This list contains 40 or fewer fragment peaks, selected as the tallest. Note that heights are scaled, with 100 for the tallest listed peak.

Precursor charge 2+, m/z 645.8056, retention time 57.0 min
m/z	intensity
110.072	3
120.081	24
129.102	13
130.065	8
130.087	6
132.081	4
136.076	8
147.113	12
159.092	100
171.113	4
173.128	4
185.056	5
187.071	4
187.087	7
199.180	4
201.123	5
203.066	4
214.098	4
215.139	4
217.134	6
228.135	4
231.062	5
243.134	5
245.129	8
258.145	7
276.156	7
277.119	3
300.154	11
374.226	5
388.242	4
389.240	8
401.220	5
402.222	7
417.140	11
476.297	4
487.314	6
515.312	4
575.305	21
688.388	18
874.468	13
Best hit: DDWWLGELEK
Reliability: near certain
Chemical formula: C60H83N13O19; Calculated mass: 1289.5928 Da; Precursor error: +3.0 ppm; Bond coverage: 7 of 9; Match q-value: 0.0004; From protein: Actin-binding protein (ABP1, P15891); Taxon: Saccharomyces cerevisiae
Peak identities:
  147.113 y_1
  276.156 y_2
  389.240 y_3
  575.305 y_5
  688.388 y_6
  874.468 y_7
  231.062 b_2
  417.140 b_3
  129.102 y_1-18
  130.087 y_1-17
  258.145 y_2-18
  203.066 a_2
  171.113 int(LG)
  187.071 int(GE)
  215.139 int(EL-28)
  243.134 int(EL)
  300.154 int(LGE)
  159.092 imm W

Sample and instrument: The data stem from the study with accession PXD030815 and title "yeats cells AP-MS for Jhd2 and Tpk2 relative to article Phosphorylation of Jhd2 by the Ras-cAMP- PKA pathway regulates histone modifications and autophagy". The sample was sourced from Saccharomyces cerevisiae. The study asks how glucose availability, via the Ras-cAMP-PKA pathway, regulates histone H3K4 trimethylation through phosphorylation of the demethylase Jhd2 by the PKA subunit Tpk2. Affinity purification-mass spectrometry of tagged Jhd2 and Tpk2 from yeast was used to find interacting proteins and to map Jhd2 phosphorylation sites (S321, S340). Sample conditions: material: affinity-purified protein complexes from cell lysate; medium: YPD rich medium; time: grown to OD600 1.0; extract: anti-FLAG or IgG bead affinity purification, on-bead trypsin digest. The peptides come from proteins digested with trypsin. Instrument = Q Exactive HF; fragmentation = HCD.